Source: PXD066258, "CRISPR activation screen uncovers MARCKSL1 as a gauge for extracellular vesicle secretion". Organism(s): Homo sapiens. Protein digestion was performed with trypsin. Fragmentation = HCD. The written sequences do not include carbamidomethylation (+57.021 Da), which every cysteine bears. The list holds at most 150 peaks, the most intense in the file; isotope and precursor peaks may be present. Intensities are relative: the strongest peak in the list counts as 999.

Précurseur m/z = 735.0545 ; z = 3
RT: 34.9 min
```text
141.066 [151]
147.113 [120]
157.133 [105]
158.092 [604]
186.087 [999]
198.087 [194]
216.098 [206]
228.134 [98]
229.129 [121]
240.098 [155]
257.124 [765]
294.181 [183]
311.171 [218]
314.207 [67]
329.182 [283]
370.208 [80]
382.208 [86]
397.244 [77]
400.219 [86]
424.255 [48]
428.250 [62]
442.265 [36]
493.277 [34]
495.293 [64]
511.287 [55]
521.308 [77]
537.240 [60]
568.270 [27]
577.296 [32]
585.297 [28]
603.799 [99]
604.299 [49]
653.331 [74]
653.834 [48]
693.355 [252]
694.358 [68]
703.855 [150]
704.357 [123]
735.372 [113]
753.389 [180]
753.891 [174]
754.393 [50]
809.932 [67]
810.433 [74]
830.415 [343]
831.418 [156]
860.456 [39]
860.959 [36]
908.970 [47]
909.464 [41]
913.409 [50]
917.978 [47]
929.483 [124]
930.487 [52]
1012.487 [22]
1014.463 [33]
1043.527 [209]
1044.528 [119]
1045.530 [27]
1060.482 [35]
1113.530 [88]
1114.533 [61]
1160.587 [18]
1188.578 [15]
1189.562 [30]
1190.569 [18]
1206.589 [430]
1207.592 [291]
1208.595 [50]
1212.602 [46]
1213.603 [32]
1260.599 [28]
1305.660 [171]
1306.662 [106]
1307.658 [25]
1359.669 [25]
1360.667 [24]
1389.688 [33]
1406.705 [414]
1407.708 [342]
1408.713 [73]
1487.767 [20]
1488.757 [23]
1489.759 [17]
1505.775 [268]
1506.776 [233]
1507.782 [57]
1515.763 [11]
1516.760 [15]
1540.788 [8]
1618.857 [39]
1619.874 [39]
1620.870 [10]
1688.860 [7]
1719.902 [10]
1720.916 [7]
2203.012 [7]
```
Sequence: NAALNTIVTVYNVHGDQVFK
Certainty: 99%
Mods: none | Molecular formula: C99H155N27O30 | Intensity explained: 87% | Backbone bonds with an ion: 16 of 19 | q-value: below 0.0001 | Source protein: Cytoskeleton-associated protein 5 (CKAP5, Q14008) | Position in protein: 1384-1403 | Protein's organism: Homo sapiens | Measured neutral mass: 2202.142 Da
Assigned peaks:
y1	147.11
a2	158.09
b2	186.09
int NT-H2O	198.09
int NT	216.10
int LN	228.13
a3	229.13
b3-NH3	240.10
b3	257.12
y2	294.18
int LNT-H2O	311.17
int TIV	314.21
int LNT	329.18
b4	370.21
int ALNT	400.22
int NTIV	428.25
int LNTI	442.27
y4	521.31
b6-NH3	568.27
b6	585.30
y10(2+)	603.80
y10(2+) isotope	604.30
y11(2+)	653.33
y11(2+) isotope	653.83
y6	693.36
y6 isotope	694.36
y12(2+)	703.86
y12(2+) isotope	704.36
y13(2+)	753.39
y13(2+) isotope	753.89
y13(2+) 2nd isotope	754.39
y14(2+)	809.93
y14(2+) isotope	810.43
y7	830.42
y7 isotope	831.42
y15(2+)	860.46
y15(2+) isotope	860.96
y16-NH3(2+)	908.97
y16-NH3(2+) isotope	909.46
y8	929.48
y8 isotope	930.49
y9	1043.53
y9 isotope	1044.53
y9 2nd isotope	1045.53
y10-H2O	1188.58
y10-NH3	1189.56
y10-NH3 isotope	1190.57
y10	1206.59
y10 isotope	1207.59
y10 2nd isotope	1208.60
y11	1305.66
y11 isotope	1306.66
y11 2nd isotope	1307.66
y12-NH3	1389.69
y12	1406.71
y12 isotope	1407.71
y12 2nd isotope	1408.71
y13-H2O	1487.77
y13-NH3	1488.76
y13-NH3 isotope	1489.76
y13	1505.78
y13 isotope	1506.78
y13 2nd isotope	1507.78
y14	1618.86
y15	1719.90
y15 isotope	1720.92